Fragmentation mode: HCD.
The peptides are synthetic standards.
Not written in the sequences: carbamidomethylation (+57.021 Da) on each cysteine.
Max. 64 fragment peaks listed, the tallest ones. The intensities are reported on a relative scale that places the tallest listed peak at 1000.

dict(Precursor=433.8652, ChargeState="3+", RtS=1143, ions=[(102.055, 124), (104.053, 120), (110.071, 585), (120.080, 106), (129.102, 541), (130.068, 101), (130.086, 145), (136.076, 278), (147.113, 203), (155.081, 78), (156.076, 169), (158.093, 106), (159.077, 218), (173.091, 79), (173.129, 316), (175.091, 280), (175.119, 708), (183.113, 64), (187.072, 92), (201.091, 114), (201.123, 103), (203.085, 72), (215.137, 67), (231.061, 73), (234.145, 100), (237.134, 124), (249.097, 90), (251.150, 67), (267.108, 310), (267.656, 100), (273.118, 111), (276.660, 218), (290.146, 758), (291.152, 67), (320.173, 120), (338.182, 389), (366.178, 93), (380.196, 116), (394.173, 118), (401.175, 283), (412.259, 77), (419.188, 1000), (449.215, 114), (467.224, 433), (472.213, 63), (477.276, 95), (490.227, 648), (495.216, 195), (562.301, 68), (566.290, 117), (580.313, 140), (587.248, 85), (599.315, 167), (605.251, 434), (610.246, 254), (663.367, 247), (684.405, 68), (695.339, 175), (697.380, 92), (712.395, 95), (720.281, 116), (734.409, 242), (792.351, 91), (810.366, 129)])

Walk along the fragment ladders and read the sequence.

The neutral mass of the precursor (m/z 433.8652, 3+) is 1298.574 Da.

y ladder as read from the C-terminus, with water plus a proton (19.018) as the base:
y1 175.119: +156.101 = R
y2 290.146: +115.027 = D
y3 419.188: +129.042 = E
y4 490.227: +71.039 = A
y5 605.251: +115.024 = D
y6 720.281: +115.030 = D
MH+ minus the last y ion: 579.30 = residues left unassigned

b fragments, read from the N-terminus, starting with one proton (1.007):
b2 201.123: +200.116 = a gap that may be L/I + S, or T + V (this step gives no order)
b3 338.182: +137.059 = H
b4 467.224: +129.042 = E
b5 580.313: +113.089 = L/I
b6 695.339: +115.026 = D
b7 810.366: +115.027 = D

Together the steps give [200.116 Da]HELDDAEDR, with each open stretch written as its mass. Mass does not tell L from I, so L stands for either.

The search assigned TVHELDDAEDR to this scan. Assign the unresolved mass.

Gap 200.116 -> TV (200.116)
Whole peptide: calculated 1298.574 Da, measured 1298.574.

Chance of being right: 99%
What each peak is:
102.055,imm E
110.071,imm H
158.093,y1-NH3
159.077,int DA-CO
173.129,a2
175.119,y1
183.113,b2-H2O
187.072,int DA
201.091,y3-H2O++
201.123,b2
231.061,int DD
237.134,int VH
249.097,int HE-H2O
267.108,int HE
273.118,y2-NH3
290.146,y2
320.173,b3-H2O
338.182,b3
366.178,int VHE
401.175,y3-H2O
419.188,y3
449.215,b4-H2O
467.224,b4
472.213,y4-H2O
490.227,y4
562.301,b5-H2O
580.313,b5
587.248,y5-H2O
605.251,y5
695.339,b6
720.281,y6
792.351,b7-H2O
810.366,b7